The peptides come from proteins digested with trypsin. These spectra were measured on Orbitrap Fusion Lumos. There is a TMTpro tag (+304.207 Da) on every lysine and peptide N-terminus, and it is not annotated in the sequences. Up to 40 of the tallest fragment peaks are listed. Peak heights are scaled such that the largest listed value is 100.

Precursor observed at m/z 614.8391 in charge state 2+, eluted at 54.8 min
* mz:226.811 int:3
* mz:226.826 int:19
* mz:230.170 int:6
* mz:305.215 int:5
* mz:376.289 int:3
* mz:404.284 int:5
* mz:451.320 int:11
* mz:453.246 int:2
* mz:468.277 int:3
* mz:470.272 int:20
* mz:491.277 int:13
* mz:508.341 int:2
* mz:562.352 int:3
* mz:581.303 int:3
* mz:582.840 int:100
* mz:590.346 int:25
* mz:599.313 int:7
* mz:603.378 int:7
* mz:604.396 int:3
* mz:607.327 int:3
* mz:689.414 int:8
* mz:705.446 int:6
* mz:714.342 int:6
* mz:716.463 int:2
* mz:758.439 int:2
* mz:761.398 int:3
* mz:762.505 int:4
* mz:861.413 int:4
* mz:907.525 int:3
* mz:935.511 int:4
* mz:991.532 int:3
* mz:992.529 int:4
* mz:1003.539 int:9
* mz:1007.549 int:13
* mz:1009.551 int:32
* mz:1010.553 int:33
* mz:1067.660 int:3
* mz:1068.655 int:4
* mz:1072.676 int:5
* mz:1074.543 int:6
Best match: VSLTMAM[Oxidation]R
Probability correct: 0.85
Alternatives: VSLTM[Oxidation]AMR [0.05]
The fragments leave the site open.
Elemental formula: C45[13C]7H94N12[15N]2O15S2
Calculated mass: 1227.6640 Da
Error: -0.3 ppm
Matched intensity: 32%
Cleavages seen: 4 of 7
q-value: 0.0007
Neutral mass: 1227.664 Da
Labelled peaks (top candidate):
* mz:226.811 int:3 (?)
* mz:226.826 int:19 (?)
* mz:230.170 int:6 (?)
* mz:305.215 int:5 (tag ion)
* mz:376.289 int:3 (a1)
* mz:404.284 int:5 (b1)
* mz:451.320 int:11 (?)
* mz:453.246 int:2 (?)
* mz:468.277 int:3 (?)
* mz:470.272 int:20 (?)
* mz:491.277 int:13 (?)
* mz:508.341 int:2 (?)
* mz:562.352 int:3 (?)
* mz:581.303 int:3 (?)
* mz:582.840 int:100 (p-CH4SO++)
* mz:590.346 int:25 (?)
* mz:599.313 int:7 (?)
* mz:603.378 int:7 (?)
* mz:604.396 int:3 (b3)
* mz:607.327 int:3 (?)
* mz:689.414 int:8 (?)
* mz:705.446 int:6 (b4)
* mz:714.342 int:6 (?)
* mz:716.463 int:2 (?)
* mz:758.439 int:2 (?)
* mz:761.398 int:3 (y7-CH4SO)
* mz:762.505 int:4 (?)
* mz:861.413 int:4 (?)
* mz:907.525 int:3 (b6)
* mz:935.511 int:4 (?)
* mz:991.532 int:3 (?)
* mz:992.529 int:4 (?)
* mz:1003.539 int:9 (?)
* mz:1007.549 int:13 (?)
* mz:1009.551 int:32 (?)
* mz:1010.553 int:33 (?)
* mz:1067.660 int:3 (?)
* mz:1068.655 int:4 (?)
* mz:1072.676 int:5 (?)
* mz:1074.543 int:6 (?)